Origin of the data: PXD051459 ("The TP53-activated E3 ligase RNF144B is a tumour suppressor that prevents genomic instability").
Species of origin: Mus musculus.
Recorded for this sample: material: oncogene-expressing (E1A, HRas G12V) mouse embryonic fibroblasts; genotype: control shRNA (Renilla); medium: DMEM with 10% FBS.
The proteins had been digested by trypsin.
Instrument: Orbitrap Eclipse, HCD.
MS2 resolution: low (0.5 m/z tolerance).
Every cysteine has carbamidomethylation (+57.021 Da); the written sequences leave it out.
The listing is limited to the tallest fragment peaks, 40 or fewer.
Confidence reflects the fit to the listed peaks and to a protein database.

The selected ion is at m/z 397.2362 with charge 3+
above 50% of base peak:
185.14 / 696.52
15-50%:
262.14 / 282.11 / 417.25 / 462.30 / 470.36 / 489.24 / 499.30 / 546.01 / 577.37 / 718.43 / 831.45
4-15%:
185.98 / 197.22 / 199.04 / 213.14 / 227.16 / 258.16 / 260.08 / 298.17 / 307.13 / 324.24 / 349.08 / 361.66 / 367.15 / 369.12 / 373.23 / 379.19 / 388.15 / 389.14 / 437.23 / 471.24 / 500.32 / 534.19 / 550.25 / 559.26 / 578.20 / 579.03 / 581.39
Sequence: VLSGHPEPLLK
Est. probability: 99%
Modifications: none
Formula: C55H92N14O15
Explained intensity: 47%
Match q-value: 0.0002
Protein: DNA topoisomerase 2-binding protein 1 (Topbp1, Q6ZQF0)
Position in protein: 1418-1428
Measured neutral mass: 1188.687 Da
Residues whose order the peaks leave open: S3-G4, P6-E7, L10-K11
Peak labels: a2 = 185.14, b2 = 213.14, y2 = 260.08, b3-H2O = 282.11, y6^2+ = 349.08, y3 = 373.23, y7^2+ = 417.25, y4 = 470.36, y4 13C = 471.24, y9^2+ = 489.24, y10^2+ = 546.01, y6 = 696.52